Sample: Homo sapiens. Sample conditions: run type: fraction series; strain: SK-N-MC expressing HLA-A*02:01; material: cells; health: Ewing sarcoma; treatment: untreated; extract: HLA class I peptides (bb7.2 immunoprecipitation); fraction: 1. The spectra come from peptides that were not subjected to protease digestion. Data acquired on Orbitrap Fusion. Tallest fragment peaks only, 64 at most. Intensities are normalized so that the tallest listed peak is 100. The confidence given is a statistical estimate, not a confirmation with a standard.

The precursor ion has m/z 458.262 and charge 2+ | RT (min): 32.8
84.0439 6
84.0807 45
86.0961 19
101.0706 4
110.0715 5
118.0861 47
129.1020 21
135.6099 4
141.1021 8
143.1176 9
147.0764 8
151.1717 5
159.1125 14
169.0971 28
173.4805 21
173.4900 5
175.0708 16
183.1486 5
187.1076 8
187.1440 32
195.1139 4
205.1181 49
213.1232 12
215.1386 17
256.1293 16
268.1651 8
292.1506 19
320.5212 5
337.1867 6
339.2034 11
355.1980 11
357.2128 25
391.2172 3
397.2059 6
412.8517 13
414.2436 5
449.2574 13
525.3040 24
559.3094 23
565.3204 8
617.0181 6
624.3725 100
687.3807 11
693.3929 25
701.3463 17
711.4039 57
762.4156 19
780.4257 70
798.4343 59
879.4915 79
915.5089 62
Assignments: 118.0861 y1 | 205.1181 y2 | 292.1506 y3 | 391.2172 y4 | 559.3094 y6 | 357.2128 b3 | 525.3040 b5 | 624.3725 b6 | 711.4039 b7 | 798.4343 b8 | 187.1076 y2-H2O | 339.2034 b3-H2O | 693.3929 b7-H2O | 780.4257 b8-H2O | 449.2574 prec-H2O^2+ | 915.5089 prec | 141.1021 int PA-CO | 147.0764 int SS-CO | 169.0971 int PA | 175.0708 int SS | 268.1651 int PAV | 355.1980 int PAVS | 397.2059 int VEPA | 84.0439 Imm-E-H2O | 84.0807 Imm-K-NH3
Potential peptides:
1) KVEPAVSSV [99%]
Calculated monoisotopic mass: 914.5073 Da | Intensity explained: 67% | Source protein: Ribosome-binding protein 1 (RRBP1, Q9P2E9) | Location: 148-156 | Organism: Homo sapiens | Neutral mass: 914.509 Da | Order taken from the database: K1-E3, P4-A5